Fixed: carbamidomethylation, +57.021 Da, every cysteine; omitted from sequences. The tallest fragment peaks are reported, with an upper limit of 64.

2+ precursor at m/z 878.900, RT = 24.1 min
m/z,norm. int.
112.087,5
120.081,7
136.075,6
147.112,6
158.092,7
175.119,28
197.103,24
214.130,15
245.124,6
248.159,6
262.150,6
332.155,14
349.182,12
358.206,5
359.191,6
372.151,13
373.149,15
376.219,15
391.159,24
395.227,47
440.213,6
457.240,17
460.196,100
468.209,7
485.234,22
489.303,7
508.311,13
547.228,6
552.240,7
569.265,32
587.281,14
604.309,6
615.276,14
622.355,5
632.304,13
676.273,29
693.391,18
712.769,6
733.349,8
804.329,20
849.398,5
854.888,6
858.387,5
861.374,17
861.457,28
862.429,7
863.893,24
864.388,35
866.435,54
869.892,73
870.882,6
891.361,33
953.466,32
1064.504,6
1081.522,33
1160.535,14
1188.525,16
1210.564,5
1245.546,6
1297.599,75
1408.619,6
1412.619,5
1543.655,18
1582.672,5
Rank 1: GRMDSEQSPSIGYSSR, high
Modified residues: none
Elemental formula: C70H113N23O28S
Theoretical neutral mass: 1755.7846 Da
Intensity explained: 62%
Organism: Homo sapiens
Measured neutral mass: 1755.785 Da
Annotation: imm(R-NH3) at 112.087 | imm(Y) at 136.075 | y1-NH3 at 158.092 | y1 at 175.119 | b2-NH3 at 197.103 | b2 at 214.130 | y2-NH3 at 245.124 | y2 at 262.150 | y3-NH3 at 332.155 | y3 at 349.182 | b4 at 460.196 | b5 at 547.228 | y5-NH3 at 552.240 | y5 at 569.265 | b6 at 676.273 | b7 at 804.329 | y8-NH3 at 849.398 | y8 at 866.435 | prec-H2O++ at 869.892 | b8 at 891.361 | y9 at 953.466 | y10-NH3 at 1064.504 | y10 at 1081.522 | a11 at 1160.535 | b11 at 1188.525 | y11 at 1210.564 | b12 at 1245.546 | y12 at 1297.599 | b13 at 1408.619 | y13 at 1412.619 | y14 at 1543.655 | b15 at 1582.672

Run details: Origin (species): Homo sapiens. The peptides result from digestion with trypsin. Peptides were fragmented with HCD.